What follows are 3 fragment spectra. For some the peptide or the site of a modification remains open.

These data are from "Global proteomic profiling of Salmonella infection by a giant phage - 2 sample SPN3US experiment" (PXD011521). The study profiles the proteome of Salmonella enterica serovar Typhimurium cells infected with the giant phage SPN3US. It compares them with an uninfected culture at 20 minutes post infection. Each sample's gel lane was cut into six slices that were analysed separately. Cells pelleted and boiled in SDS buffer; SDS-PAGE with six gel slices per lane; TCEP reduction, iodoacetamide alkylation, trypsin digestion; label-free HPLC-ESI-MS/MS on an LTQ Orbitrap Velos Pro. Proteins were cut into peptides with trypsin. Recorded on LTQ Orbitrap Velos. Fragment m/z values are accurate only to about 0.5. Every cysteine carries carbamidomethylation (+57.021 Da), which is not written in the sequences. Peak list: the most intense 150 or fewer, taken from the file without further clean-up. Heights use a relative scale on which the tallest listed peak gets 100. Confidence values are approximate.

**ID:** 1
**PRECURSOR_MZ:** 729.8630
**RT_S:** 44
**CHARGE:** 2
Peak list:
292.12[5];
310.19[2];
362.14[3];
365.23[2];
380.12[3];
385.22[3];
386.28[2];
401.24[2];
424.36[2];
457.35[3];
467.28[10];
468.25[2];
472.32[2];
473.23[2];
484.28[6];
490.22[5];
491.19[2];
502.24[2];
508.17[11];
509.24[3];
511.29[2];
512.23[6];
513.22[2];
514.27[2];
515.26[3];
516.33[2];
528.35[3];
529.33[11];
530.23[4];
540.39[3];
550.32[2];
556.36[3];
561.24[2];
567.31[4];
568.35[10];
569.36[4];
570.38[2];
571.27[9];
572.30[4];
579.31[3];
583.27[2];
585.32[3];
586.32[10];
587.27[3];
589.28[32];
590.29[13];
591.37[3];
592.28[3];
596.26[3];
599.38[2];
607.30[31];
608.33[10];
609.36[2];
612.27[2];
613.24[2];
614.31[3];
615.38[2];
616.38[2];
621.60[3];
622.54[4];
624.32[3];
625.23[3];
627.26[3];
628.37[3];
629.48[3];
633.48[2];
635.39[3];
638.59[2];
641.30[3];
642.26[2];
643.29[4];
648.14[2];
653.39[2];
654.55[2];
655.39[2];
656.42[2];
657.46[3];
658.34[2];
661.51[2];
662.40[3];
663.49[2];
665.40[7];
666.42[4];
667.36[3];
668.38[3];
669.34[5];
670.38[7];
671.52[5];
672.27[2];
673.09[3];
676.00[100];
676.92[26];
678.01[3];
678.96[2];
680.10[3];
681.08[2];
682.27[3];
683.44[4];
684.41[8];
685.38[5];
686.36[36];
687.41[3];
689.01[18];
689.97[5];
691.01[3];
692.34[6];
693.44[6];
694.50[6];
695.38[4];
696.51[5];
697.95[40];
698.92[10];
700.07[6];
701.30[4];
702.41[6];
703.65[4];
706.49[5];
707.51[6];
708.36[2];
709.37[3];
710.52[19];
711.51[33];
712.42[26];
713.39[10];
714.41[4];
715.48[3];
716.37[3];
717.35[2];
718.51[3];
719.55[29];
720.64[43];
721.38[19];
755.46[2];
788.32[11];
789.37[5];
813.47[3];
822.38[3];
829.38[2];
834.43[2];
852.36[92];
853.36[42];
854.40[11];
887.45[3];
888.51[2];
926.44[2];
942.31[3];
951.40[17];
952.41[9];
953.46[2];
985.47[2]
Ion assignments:
y3	365.23
b3	380.12
b4-18	490.22
b4	508.17
b4 M+1	509.24
b5-18	589.28
y6	592.28
b5	607.30
b5 M+1	608.33
b6-18	686.36
parent-18^2+	720.64
y8	852.36
y8 M+1	853.36
y9	951.40
y9 M+1	952.41
Top hit: ESYKVPYGAVM(ox)AK
Probability correct: 90%

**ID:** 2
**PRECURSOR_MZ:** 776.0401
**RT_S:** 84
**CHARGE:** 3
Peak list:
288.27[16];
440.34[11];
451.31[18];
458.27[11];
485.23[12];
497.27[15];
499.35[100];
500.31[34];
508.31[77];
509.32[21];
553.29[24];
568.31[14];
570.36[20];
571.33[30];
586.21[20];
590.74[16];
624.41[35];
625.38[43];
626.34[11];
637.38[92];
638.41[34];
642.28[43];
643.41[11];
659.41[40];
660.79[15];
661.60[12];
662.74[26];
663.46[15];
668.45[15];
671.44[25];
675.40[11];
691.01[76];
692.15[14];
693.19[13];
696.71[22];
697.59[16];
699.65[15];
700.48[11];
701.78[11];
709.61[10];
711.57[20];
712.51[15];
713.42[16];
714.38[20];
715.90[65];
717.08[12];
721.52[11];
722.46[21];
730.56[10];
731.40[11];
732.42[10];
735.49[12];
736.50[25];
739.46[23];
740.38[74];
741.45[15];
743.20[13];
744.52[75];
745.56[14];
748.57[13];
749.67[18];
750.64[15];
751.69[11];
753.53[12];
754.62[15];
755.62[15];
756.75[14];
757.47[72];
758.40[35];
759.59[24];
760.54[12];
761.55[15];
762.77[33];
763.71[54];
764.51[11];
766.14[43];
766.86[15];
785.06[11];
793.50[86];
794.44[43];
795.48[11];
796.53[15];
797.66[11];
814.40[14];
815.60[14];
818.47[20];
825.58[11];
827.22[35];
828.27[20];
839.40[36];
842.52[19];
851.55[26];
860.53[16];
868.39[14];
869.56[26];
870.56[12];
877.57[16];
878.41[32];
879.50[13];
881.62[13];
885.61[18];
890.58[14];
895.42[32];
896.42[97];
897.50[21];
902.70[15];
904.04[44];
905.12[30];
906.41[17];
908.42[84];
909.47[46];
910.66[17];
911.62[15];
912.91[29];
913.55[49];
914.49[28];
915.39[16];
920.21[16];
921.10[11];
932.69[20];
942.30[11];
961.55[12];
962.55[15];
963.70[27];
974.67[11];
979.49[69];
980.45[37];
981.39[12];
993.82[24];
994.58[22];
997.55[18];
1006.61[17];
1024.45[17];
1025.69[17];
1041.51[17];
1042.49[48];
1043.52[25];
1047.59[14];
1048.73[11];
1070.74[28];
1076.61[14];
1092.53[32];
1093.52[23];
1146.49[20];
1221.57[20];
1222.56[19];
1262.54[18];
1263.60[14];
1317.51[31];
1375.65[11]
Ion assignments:
b5	497.27
b6 or y5	625.38
b13^2+	659.41
b14^2+	715.90
y6	740.38
y6 M+1	741.45
b15^2+	744.52
y7	839.40
y16^2+ or b17^2+	851.55
y8	896.42
y8 M+1	897.50
b19^2+	997.55
b9	1047.59
b9 M+1	1048.73
b21^2+	1076.61
b10	1146.49
Top hit: LGVNIQCFDVGGGLGVDYEGTR
Probability correct: 90%

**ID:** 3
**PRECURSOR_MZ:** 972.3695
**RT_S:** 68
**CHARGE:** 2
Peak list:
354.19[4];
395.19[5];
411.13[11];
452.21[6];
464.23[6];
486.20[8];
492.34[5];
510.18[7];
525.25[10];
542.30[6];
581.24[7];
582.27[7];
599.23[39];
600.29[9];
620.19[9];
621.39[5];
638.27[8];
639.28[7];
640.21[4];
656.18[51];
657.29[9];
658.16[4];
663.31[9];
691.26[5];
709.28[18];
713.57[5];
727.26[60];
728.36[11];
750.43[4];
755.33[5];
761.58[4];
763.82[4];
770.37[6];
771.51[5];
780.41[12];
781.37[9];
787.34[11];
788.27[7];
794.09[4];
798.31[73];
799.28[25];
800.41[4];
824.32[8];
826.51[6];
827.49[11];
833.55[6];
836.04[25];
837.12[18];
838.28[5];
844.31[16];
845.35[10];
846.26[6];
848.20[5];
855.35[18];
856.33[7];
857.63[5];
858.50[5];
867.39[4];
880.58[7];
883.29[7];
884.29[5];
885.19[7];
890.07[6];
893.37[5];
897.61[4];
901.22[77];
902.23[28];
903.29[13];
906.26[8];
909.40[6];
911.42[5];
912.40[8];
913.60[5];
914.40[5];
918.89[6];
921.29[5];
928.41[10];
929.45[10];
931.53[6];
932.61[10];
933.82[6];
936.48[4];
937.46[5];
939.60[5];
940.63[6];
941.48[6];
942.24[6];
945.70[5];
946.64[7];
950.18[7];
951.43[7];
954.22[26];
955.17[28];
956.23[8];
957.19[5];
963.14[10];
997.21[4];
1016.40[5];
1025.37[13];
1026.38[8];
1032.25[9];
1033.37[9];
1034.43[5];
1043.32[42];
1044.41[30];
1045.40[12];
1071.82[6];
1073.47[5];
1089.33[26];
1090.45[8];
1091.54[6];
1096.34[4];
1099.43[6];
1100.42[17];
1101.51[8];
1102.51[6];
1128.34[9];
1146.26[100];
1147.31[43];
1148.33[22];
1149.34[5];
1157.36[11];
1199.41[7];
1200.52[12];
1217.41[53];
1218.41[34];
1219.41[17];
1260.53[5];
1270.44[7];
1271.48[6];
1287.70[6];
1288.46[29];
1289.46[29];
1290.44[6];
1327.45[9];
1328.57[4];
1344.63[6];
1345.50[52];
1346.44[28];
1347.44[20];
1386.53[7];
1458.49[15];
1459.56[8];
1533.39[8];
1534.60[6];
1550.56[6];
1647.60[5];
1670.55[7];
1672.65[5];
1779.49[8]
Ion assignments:
y4	411.13
b5	486.20
b6 or y6	599.23
b7-18	638.27
y7	656.18
y7 M+1	657.29
b8-18	709.28
b8	727.26
b8 M+1	728.36
a9	770.37
b9-18	780.41
y8	787.34
b9	798.31
b9 M+1	799.28
y9	844.31
y9 M+1	845.35
b10	855.35
b10 M+1	856.33
y10-18	883.29
y10	901.22
y10 M+1	902.23
b11	912.40
parent-18^2+	963.14
b12-18	1025.37
b12-18 M+1	1026.38
y11	1032.25
b12	1043.32
b12 M+1	1044.41
y12	1089.33
y12 M+1	1090.45
b13	1100.42
b13 M+1	1101.51
y13-18	1128.34
y13	1146.26
y13 M+1	1147.31
b14	1157.36
y14-18	1199.41
y14	1217.41
y14 M+1	1218.41
a15	1260.53
y15 or b15	1288.46
b16-18	1327.45
b16-18 M+1	1328.57
y16 or b16	1345.50
y17	1458.49
y17 M+1	1459.56
b20	1647.60
y19	1670.55
Top hit: SDAPDLGAAGGMGGMGGMGGMM(ox)
Probability correct: 70%
Alternative assignments: SDAPDLGAAGGMGGMGGMGGM(ox)M (confidence 25%)